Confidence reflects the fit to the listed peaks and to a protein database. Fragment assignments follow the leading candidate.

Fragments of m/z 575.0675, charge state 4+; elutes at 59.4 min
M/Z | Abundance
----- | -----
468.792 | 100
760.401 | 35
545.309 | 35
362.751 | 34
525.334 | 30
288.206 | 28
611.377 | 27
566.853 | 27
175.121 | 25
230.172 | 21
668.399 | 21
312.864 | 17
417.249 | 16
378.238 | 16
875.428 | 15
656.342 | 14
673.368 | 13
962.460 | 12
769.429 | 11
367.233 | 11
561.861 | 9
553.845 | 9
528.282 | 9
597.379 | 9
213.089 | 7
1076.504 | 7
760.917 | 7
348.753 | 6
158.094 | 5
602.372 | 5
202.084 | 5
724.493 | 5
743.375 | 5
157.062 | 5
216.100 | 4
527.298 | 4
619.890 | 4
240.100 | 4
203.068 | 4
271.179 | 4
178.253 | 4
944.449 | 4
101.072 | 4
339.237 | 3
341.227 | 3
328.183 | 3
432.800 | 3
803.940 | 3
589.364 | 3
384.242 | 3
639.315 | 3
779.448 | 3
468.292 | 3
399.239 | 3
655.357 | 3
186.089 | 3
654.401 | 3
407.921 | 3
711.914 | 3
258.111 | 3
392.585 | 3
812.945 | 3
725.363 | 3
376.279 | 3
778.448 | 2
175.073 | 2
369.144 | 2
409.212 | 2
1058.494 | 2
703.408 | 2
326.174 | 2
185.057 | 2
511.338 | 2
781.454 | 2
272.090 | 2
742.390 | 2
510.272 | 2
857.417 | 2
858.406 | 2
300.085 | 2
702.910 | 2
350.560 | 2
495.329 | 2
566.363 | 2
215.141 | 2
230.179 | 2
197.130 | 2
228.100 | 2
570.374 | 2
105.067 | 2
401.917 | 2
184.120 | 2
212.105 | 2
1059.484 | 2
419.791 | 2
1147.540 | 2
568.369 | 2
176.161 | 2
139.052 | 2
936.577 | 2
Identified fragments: 175.121 = y1 +R | 288.206 = y2 +L | 417.249 = y3 +E | 545.309 = y4 +Q | 673.368 = y5 +Q | 760.401 = y6 +S | 875.428 = y7 +D | 962.460 = y8 +S | 1076.504 = y9 +N | 1147.540 = y10 +A | 367.233 = b1 +(+229.16)-H | 184.120 = b1²⁺ | 724.493 = b2 +K(+229.16) | 362.751 = b2²⁺ | 936.577 = b4 +PD | 468.792 = b4²⁺ | 312.864 = b4³⁺ | 525.334 = b5²⁺ +L | 350.560 = b5³⁺ | 384.242 = b6³⁺ +T | 611.377 = b7²⁺ +A | 407.921 = b7³⁺ | 668.399 = b8²⁺ +N | 711.914 = b9²⁺ +S | 769.429 = b10²⁺ +D | 812.945 = b11²⁺ +S | 158.094 = y1-NH3 | 271.179 = y2-NH3 | 399.239 = y3-H2O | 527.298 = y4-H2O | 528.282 = y4-NH3 | 655.357 = y5-H2O | 656.342 = y5-NH3 | 328.183 = y5-H2O²⁺ | 742.390 = y6-H2O | 743.375 = y6-NH3 | 857.417 = y7-H2O | 858.406 = y7-NH3 | 944.449 = y8-H2O | 1058.494 = y9-H2O | 1059.484 = y9-NH3 | 566.853 = b6-H2O²⁺ | 602.372 = b7-H2O²⁺ | 702.910 = b9-H2O²⁺ | 703.408 = b9-NH3²⁺ | 760.917 = b10-NH3²⁺ | 803.940 = b11-H2O²⁺ | 339.237 = a1 | 175.073 = internal SD-CO | 185.057 = internal SD-H2O | 186.089 = internal AN | 197.130 = internal LT-H2O | 202.084 = internal NS | 203.068 = internal SD | 213.089 = internal PD | 215.141 = internal LT | 216.100 = internal SQ | 240.100 = internal QE-H2O | 258.111 = internal QE | 326.174 = internal PDL | 101.072 = immonium Q | 230.172 = intact tag
Likeliest peptide: (+229.16)-HK(+229.16)PDLTANSDSQQELR - high
Precursor mass error: +10.1 ppm
Source protein: Cobyrinic acid ac-diamide synthase (Dhaf_4132, B8FTP9)
Location: 15-30
Organism: Desulfitobacterium hafniense
Residues whose order the peaks leave open: P3-D4

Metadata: The specimen is from Desulfitobacterium hafniense DCB-2. Recorded for this sample: strain: DCB-2; material: cells; extract: OFF-Gel peptide fraction; fraction: 05. Protein cleavage by trypsin. The fragmentation method was HCD, and the measurements were made on Orbitrap Fusion Lumos.